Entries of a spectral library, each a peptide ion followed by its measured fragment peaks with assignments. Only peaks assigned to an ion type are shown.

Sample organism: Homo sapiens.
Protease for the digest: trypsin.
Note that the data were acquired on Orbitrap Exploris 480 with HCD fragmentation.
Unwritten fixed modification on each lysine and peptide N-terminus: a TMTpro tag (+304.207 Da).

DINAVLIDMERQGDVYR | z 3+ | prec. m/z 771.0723
1) 112.087:186 (imm R-NH3)
2) 136.076:413 (imm Y)
3) 157.109:70 (y1-H2O)
4) 158.093:222 (y1-NH3)
5) 175.119:1000 (y1)
6) 201.123:61 (ID-CO internal)
7) 228.134:100 (IN internal)
8) 229.118:68 (ID internal)
9) 299.171:101 (INA internal)
10) 305.215:208 (intact tag)
11) 321.156:147 (y2-NH3)
12) 338.183:76 (y2)
13) 420.242:234 (b1)
14) 437.251:749 (y3)
15) 447.233:67 (y7²⁺)
16) 533.325:123 (b2)
17) 577.274:317 (y9²⁺)
18) 609.299:73 (y5)
19) 619.373:61 (a3)
20) 647.369:281 (b3)
21) 718.405:382 (b4)
22) 737.360:122 (y6)
23) 817.474:233 (b5)
24) 876.434:93 (y7-NH3)
25) 930.557:91 (b6)
26) 937.984:64 (b14²⁺)
27) 938.482:118 (b14²⁺ iso1)
28) 946.487:156 (y16²⁺)
29) 946.991:223 (y16²⁺ iso1)
30) 1005.475:61 (y8-NH3)
31) 1136.516:145 (y9-NH3)
32) 1153.547:91 (y9)
33) 1251.543:220 (y10-NH3)
34) 1364.628:146 (y11-NH3)
35) 1477.713:189 (y12-NH3)
36) 1576.776:67 (y13-NH3)
Chance of being right: 99%

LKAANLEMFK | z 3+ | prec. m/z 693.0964
1) 120.081:524 (imm F)
2) 305.215:709 (intact tag)
3) 390.305:90 (a1)
4) 418.299:396 (b1)
5) 451.320:1000 (y1)
6) 496.842:83 (b4²⁺)
7) 553.863:92 (b5²⁺)
8) 598.389:147 (y2)
9) 674.925:180 (b7²⁺)
10) 729.431:143 (y3)
11) 858.473:95 (y4)
Chance of being right: 99%

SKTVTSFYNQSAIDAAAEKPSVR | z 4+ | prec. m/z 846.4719
1) 120.081:630 (imm F)
2) 136.076:728 (imm Y)
3) 175.119:971 (y1)
4) 243.109:202 (NQ internal)
5) 305.215:1000 (intact tag)
6) 392.247:249 (b1)
7) 445.791:185 (y5²⁺)
8) 458.272:867 (y4)
9) 463.303:202 (b3²⁺)
10) 512.836:549 (b4²⁺)
11) 563.359:444 (b5²⁺)
12) 597.871:368 (b6-H2O²⁺)
13) 606.878:565 (b6²⁺)
14) 671.405:291 (b7-H2O²⁺)
15) 680.410:850 (b7²⁺)
16) 730.923:182 (y11²⁺)
17) 761.942:442 (b8²⁺)
18) 809.958:245 (y13²⁺)
19) 818.963:409 (b9²⁺)
20) 819.464:452 (b9²⁺ iso1)
21) 882.991:204 (b10²⁺)
22) 890.574:287 (y5)
23) 1090.658:380 (y7)
24) 1161.696:398 (y8)
25) 1232.728:623 (y9)
26) 1347.755:678 (y10)
27) 1460.850:329 (y11)
28) 1531.874:243 (y12)
29) 1618.914:239 (y13)
Chance of being right: 99%